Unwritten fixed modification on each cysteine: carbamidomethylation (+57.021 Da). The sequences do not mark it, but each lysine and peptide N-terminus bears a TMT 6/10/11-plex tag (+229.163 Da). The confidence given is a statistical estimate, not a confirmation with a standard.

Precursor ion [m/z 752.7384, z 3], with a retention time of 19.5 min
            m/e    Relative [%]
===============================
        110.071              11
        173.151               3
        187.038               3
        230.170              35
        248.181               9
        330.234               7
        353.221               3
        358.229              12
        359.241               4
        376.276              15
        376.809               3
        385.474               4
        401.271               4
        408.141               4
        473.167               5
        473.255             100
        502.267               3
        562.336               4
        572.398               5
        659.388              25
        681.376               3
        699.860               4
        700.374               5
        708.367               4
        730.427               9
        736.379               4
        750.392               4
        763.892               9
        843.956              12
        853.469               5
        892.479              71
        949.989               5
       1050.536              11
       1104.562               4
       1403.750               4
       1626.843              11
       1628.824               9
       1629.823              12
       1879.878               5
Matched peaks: -
Candidate peptides: unknown
Measured neutral mass: 2255.193 Da

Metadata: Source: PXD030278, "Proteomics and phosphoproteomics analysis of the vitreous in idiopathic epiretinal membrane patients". The sample derives from Homo sapiens. Conditions of this sample: material: vitreous humor. Digestion of the proteins employed trypsin. The instrument was Orbitrap Exploris 480, and the fragmentation method was HCD.